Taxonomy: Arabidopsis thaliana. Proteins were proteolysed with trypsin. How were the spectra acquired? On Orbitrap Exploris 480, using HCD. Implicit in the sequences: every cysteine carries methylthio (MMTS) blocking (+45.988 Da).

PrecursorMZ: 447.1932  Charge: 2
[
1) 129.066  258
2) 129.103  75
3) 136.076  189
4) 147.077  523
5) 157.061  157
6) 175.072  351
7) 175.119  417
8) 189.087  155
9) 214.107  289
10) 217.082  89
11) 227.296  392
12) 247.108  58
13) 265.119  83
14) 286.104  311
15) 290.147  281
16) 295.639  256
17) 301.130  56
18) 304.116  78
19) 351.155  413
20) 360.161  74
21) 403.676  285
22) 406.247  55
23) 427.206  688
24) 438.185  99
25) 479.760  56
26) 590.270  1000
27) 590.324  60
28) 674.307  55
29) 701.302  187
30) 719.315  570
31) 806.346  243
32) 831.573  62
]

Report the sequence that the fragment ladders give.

The precursor's neutral mass is 892.372 Da, given m/z 447.1932 and charge 2+.

y series, C-terminal residue first, counted from water plus a proton (19.018):
y1 175.119: +156.101 = R
y2 290.147: +115.028 = D
y3 427.206: +137.059 = H
y4 590.270: +163.064 = Y
y5 719.315: +129.045 = E
y6 806.346: +87.031 = S
The gap from the last y ion to the whole peptide (MH+) is 87.03, which corresponds to S

From a start of one proton (1.007), the b ions read from the N-terminal end:
b2 175.072: +174.065 = maybe S + S
b3 304.116: +129.044 = E

Record: peptide SSEYHDR, matched; mass 892.368 Da, calculated.

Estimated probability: 0.99
Labelled peaks: immonium Y 136.076, a2 147.077, b2-H2O 157.061, b2 175.072, y1 175.119, int(SE-CO) 189.087, int(SE) 217.082, b3-H2O 286.104, y2 290.147, y4++ 295.639, int(YH) 301.130, b3 304.116, y5-H2O++ 351.155, y5++ 360.161, y6++ 403.676, y3 427.206, parent-H2O++ 438.185, y4 590.270, y5-H2O 701.302, y5 719.315, y6 806.346